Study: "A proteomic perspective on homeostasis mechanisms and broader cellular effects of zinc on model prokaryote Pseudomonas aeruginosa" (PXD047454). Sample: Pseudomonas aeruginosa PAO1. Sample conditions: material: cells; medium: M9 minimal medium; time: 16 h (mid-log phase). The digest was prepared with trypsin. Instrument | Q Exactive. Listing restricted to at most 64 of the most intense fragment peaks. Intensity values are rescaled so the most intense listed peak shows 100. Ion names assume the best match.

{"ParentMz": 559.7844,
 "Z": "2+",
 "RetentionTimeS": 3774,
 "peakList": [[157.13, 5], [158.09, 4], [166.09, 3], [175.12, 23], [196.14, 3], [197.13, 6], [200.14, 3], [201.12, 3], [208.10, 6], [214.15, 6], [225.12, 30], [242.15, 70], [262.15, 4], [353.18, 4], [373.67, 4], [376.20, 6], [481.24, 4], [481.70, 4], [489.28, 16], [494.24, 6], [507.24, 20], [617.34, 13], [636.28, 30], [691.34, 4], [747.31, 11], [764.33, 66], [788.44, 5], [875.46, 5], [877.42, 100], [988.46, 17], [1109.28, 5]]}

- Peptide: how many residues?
  Length: 9 residues.

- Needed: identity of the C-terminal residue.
  R (arginine).

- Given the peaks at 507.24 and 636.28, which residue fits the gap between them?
  Delta = 129.04; match: glutamate (E) (residue mass 129.04).

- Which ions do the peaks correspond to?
  175.12 is y1; 262.15 is y2; 507.24 is y4; 636.28 is y5; 764.33 is y6; 877.42 is y7; 242.15 is b2; 158.09 is y1-NH3; 747.31 is y6-NH3; 373.67 is y6-H2O(2+); 988.46 is y8-NH3; 494.24 is y8-H2O(2+); 225.12 is b2-NH3; 214.15 is a2

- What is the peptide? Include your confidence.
  LQIQENMSR [99%]

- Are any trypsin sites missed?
  Count: 0.

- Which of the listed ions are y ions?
  y1, y2, y4, y5, y6 and y7.

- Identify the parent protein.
  GTP cyclohydrolase 1 2 (folE2, Q9I351), residues 111 to 119.